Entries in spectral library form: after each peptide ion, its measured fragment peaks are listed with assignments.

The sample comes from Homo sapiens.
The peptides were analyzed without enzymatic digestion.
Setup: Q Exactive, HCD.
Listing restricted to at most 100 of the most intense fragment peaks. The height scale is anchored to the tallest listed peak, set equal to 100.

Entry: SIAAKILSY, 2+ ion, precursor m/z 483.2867
[101.071,2]
[102.055,2]
[110.071,2]
[115.086,2]
[119.049,2]
[119.085,1]
[120.081,11]
[128.107,2]
[129.102,18]
[132.102,7]
[133.064,5]
[133.086,2]
[136.075,11] = imm(Y)
[145.028,4]
[147.044,22]
[157.049,1]
[157.097,7]
[157.133,2]
[165.054,9]
[166.053,1]
[166.086,4]
[171.112,1]
[173.128,100] = a2
[177.054,39]
[182.081,16] = y1
[183.113,2] = b2-H2O
[183.149,2]
[185.092,5]
[185.128,1]
[187.108,7]
[197.165,2]
[199.180,2]
[200.139,3]
[201.123,23] = b2
[203.139,1]
[211.144,1]
[213.088,1]
[215.103,3]
[216.098,2]
[217.082,1]
[217.134,1]
[227.175,2]
[229.118,2]
[234.112,2]
[245.128,1]
[245.186,2]
[253.118,3]
[269.112,6] = y2
[271.176,6] = internal AAK
[272.160,4] = b3
[295.164,1]
[304.172,2]
[313.223,2] = internal AKI
[314.207,1] = internal ILS
[317.066,4]
[325.559,1]
[355.270,2] = internal KIL
[366.250,6]
[374.694,1]
[384.260,18] = internal IAAK
[386.203,2]
[413.724,1]
[440.240,6]
[442.301,2] = internal KILS
[451.221,3]
[469.350,3]
[471.293,2] = b5
[474.742,2]
[488.282,1]
[496.266,4]
[497.344,14]
[498.260,2]
[501.231,1]
[509.284,2]
[510.286,2]
[566.364,3] = b6-H2O
[584.376,10] = b6
[600.296,1]
[623.375,4] = y5
[635.350,8]
[643.420,2]
[654.343,1]
[691.427,1]
[692.430,3]
[694.412,5] = y6
[697.462,1] = b7
[719.422,3]
[720.422,11]
[747.441,3] = y7-H2O
[764.436,1]
[765.449,20] = y7
[772.427,3]
[782.419,15]
[788.444,1]
[789.453,22]
[802.438,4]
[819.464,8]
[826.442,1]
[833.501,3]
[991.522,1]
Match probability: 0.99

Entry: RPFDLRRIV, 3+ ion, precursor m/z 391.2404
[123.117,3]
[129.102,3]
[132.102,2]
[136.075,6]
[137.059,3]
[147.044,2]
[149.023,7]
[157.108,3]
[166.086,2]
[167.034,2]
[177.054,1]
[188.128,1]
[193.138,1]
[199.180,2]
[200.184,2]
[202.107,2]
[213.650,2]
[216.123,1]
[222.656,4]
[226.119,4]
[227.037,1]
[227.175,2]
[228.179,2]
[237.006,3]
[237.135,1] = b2-NH3
[244.039,1]
[245.046,7]
[247.681,3]
[253.085,2]
[254.161,2] = b2
[263.053,2]
[263.140,1]
[273.111,2]
[279.197,38]
[284.683,1]
[285.112,2]
[286.049,3]
[287.053,8]
[288.060,1]
[301.071,2]
[311.091,1]
[313.068,6]
[315.170,1] = b5^2
[320.218,4] = y5-NH3^2
[320.522,2]
[320.693,3]
[323.199,1]
[328.731,100] = y5^2
[330.070,1]
[334.691,5]
[341.103,1]
[341.718,2]
[348.202,1]
[358.217,12]
[360.155,2] = internal PFD
[368.720,2]
[371.557,2]
[373.094,2]
[373.128,2]
[373.163,1]
[377.235,16]
[385.565,1] = p-NH3^3
[385.898,1] = p-NH3^3 iso1
[387.271,1] = y3
[401.229,2] = b3
[418.254,1]
[427.243,2]
[444.271,7]
[457.208,4]
[458.771,2]
[462.762,2] = b7-NH3^2
[485.285,1]
[499.229,6] = b4-NH3
[505.305,1]
[506.235,1]
[507.299,2]
[508.305,7] = y8^2
[516.256,49] = b4
[522.351,2]
[526.343,2] = y4-NH3
[548.320,1]
[556.832,5]
[577.844,1]
[641.304,1]
Match probability: 0.99

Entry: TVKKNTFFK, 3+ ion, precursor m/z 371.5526
[116.071,3]
[118.086,6]
[120.081,30] = imm(F)
[128.082,2]
[128.107,9]
[129.102,100] = y1-H2O
[130.050,3]
[130.086,21] = y1-NH3
[132.102,8]
[136.075,14]
[143.118,2]
[147.113,26] = y1
[155.118,8]
[156.077,6]
[156.102,5]
[157.097,5]
[157.108,2]
[159.113,2]
[166.086,2]
[173.128,79] = a2
[175.119,7]
[182.081,3]
[183.113,4] = b2-H2O
[183.149,3]
[187.144,3]
[195.113,3]
[199.108,2]
[201.123,12] = b2
[207.115,3]
[221.128,4] = y3^2
[226.118,2]
[228.171,2]
[249.122,2]
[254.162,2]
[255.109,4]
[257.197,3]
[258.143,2]
[267.000,3]
[267.149,3]
[268.039,2]
[268.978,3]
[272.136,12]
[276.167,9]
[277.668,3] = b5-NH3^2
[285.010,58]
[294.181,15] = y2
[299.062,4]
[328.204,3]
[333.521,4]
[333.865,2]
[337.872,3] = y8^3
[343.207,5]
[344.509,2]
[349.892,2]
[350.545,2]
[350.653,2]
[353.207,3]
[355.070,91]
[356.878,3]
[357.211,4]
[359.878,5]
[365.190,5]
[365.233,3]
[365.522,5]
[365.551,16] = p-H2O^3
[366.213,3]
[369.189,4]
[369.717,3]
[387.238,3]
[392.719,4] = y6^2
[396.243,5]
[413.226,7]
[439.250,2]
[439.744,3]
[441.250,10] = y3
[442.248,3]
[443.240,3]
[447.765,5] = y7-H2O^2
[448.256,13] = y7-NH3^2
[456.769,34] = y7^2
[460.772,2]
[464.797,2]
[469.776,4]
[472.286,3] = internal KKNT
[486.266,4]
[492.781,2]
[494.280,3]
[497.298,2] = y8-H2O^2
[497.793,3] = y8-NH3^2
[499.780,3]
[506.303,14] = y8^2
[542.297,6] = y4
[571.357,2] = b5
[597.304,2]
[619.357,5]
[638.330,3] = y5-H2O
[656.339,11] = y5
[749.398,3]
[766.425,9] = y6-H2O
[784.435,22] = y6
Match probability: 0.99

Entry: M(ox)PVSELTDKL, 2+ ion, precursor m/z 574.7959
[120.081,13]
[125.059,4]
[129.102,100]
[130.086,5]
[131.070,5]
[132.102,20] = y1
[133.086,51]
[136.075,21]
[141.054,5]
[145.086,5]
[147.065,3]
[147.113,8]
[151.096,4]
[153.102,4]
[155.070,5]
[156.076,3]
[165.054,3]
[166.053,15]
[169.049,4]
[169.133,6]
[173.080,3]
[175.096,5]
[177.112,13]
[181.097,21] = b2-CH4SO
[182.081,11]
[183.149,3]
[187.108,8]
[191.091,4]
[195.123,6]
[197.129,5]
[200.074,6]
[201.123,7]
[209.092,4]
[217.082,5]
[217.099,8] = a2
[217.133,3]
[226.118,20]
[228.069,10]
[233.149,3]
[239.148,5]
[244.129,17]
[245.095,24] = b2
[252.133,3]
[260.197,19] = y2
[262.154,3]
[280.165,10] = b3-CH4SO
[291.053,5]
[294.144,5]
[304.129,16]
[326.153,4] = b3-H2O
[327.164,5] = internal TDK-H2O
[330.166,5] = internal SEL
[344.163,25] = b3
[345.177,7] = internal TDK
[357.212,5] = y3-H2O
[375.223,8] = y3
[390.279,4]
[405.177,5]
[408.290,5]
[413.204,4] = internal PVSE
[431.195,3] = b4
[433.172,13]
[458.261,6] = y4-H2O
[476.271,16] = y4
[486.254,6]
[492.272,3] = y9-H2O^2
[501.279,15] = y9^2
[509.241,3]
[511.265,6]
[517.742,7]
[518.250,16]
[533.793,8]
[542.224,3] = b5-H2O
[542.300,3]
[542.797,56] = p-CH4SO^2
[557.283,10]
[560.236,6] = b5
[565.788,13] = p-H2O^2
[589.354,22] = y5
[606.299,8]
[607.302,11]
[609.322,8] = b6-CH4SO
[645.313,4]
[673.320,6] = b6
[692.346,3]
[710.368,8] = b7-CH4SO
[718.399,8] = y6
[742.351,4]
[756.355,4] = b7-H2O
[774.368,4] = b7
[787.420,5] = y7-H2O
[805.429,49] = y7
[825.399,18] = b8-CH4SO
[871.382,4] = b8-H2O
[889.389,9] = b8
[904.496,23] = y8
[917.448,7]
[937.428,8]
[1001.550,27] = y9
[1034.480,7]
Match probability: 0.99